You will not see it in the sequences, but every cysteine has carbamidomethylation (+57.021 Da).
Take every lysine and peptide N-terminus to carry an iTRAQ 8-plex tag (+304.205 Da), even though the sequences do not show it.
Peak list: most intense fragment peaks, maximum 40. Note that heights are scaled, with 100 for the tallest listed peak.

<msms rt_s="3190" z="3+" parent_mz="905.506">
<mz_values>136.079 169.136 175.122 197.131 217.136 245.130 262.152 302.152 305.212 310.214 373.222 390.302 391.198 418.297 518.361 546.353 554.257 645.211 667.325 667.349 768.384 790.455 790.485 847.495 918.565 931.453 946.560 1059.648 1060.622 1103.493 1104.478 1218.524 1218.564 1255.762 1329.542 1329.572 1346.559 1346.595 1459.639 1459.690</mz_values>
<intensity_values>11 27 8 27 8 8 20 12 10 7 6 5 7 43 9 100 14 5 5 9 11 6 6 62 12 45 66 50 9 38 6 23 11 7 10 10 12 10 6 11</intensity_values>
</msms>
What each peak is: y1 at 175.122 | y2 at 262.152 | y3 at 391.198 | y4 at 554.257 | y5 at 667.349 | y6 at 768.384 | y7 at 931.453 | y9 at 1103.493 | y10 at 1218.524 | y11 at 1346.595 | y12 at 1459.690 | b1 at 418.297 | b2 at 546.353 | b4 at 790.485 | b5 at 847.495 | b6 at 946.560 | b7 at 1059.648 | b9 at 1255.762 | y11-NH3 at 1329.572 | a1 at 390.302 | a2 at 518.361 | internal-PF-CO at 217.136 | internal-PF at 245.130 | internal-PFG at 302.152 | internal-VLP at 310.214 | intact tag at 305.212
Sequence: LQPFGVLPVIQDGDYTLYESR
Confidence: secure
Competing matches: -
PTMs: only the fixed ones
Formula: C118[13C]7H192N29[15N]O37
Calculated mass: 2713.4270 Da
Share of listed intensity explained: 80%
Observed mass: 2713.496 Da
Order taken from the database: P3-F4, P8-V9, G13-D14

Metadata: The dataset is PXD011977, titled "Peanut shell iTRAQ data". Species: Arachis hypogaea. Sample details: run type: fraction series; material: shell; extract: high-pH reversed-phase peptide fraction; itraq channels: mixed treatment conditions. The peptides come from proteins digested with trypsin. The measurements were made on TripleTOF 5600.